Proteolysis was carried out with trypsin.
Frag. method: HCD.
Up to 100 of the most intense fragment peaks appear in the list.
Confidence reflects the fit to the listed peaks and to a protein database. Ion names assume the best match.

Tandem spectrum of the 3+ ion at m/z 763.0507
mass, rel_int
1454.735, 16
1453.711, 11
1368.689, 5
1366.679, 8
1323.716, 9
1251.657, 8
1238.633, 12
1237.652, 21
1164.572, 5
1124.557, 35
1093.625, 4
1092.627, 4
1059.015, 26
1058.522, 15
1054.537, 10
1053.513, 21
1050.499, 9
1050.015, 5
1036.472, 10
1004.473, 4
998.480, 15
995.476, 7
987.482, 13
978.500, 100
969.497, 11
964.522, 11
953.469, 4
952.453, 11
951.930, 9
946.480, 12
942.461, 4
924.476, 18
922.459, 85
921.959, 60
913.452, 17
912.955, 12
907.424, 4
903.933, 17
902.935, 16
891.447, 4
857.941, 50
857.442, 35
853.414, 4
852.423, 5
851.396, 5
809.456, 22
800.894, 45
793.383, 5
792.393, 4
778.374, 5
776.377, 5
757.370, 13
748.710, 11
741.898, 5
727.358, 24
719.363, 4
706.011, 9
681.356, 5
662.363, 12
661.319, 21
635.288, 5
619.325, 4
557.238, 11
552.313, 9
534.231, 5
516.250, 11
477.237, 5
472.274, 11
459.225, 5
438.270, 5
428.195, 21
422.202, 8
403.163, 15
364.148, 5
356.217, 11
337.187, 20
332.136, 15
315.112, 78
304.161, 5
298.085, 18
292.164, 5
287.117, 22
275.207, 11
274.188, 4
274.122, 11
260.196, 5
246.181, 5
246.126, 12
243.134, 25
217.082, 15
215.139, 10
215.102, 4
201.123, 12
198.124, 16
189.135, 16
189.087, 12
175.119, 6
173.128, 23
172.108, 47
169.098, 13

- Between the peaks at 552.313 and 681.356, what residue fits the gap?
  The gap is 129.043, which matches glutamate (E), residue mass 129.043.

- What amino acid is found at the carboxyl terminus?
  K (lysine).

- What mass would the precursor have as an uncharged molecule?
  Using (m/z − 1.00728) × 3, the mass is 2286.130 Da.

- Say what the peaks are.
  275.207: y2
438.270: y3
552.313: y4
681.356: y5
809.456: y6
924.476: y7
1053.513: y8
1124.557: y9
1237.652: y10
619.325: y10(2+)
1366.679: y11
1453.711: y12
727.358: y12(2+)
800.894: y13(2+)
857.442: y14(2+)
921.959: y15(2+)
978.500: y16(2+)
1058.522: y17(2+)
706.011: y17(3+)
172.108: b1
332.136: b2
1050.499: b8
792.393: y13-NH3(2+)
912.955: y15-H2O(2+)
913.452: y15-NH3(2+)
969.497: y16-H2O(2+)
1050.015: y17-NH3(2+)
315.112: b2-NH3
428.195: b3-NH3
557.238: b4-NH3
757.370: parent-NH3(3+)
189.087: internal-SE-CO
215.139: internal-LE-CO
217.082: internal-SE
243.134: internal-LE
246.126: internal-C(cam)L-CO
274.122: internal-C(cam)L
292.164: internal-YK
356.217: internal-LEL
364.148: internal-FSE
403.163: internal-C(cam)LE
477.237: internal-ELFS
516.250: internal-C(cam)LEL
857.941: y14(2+) 13C
922.459: y15(2+) 13C

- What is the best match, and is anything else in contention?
  (carb)-KC(cam)LELFSELAEDKENYKK (99%)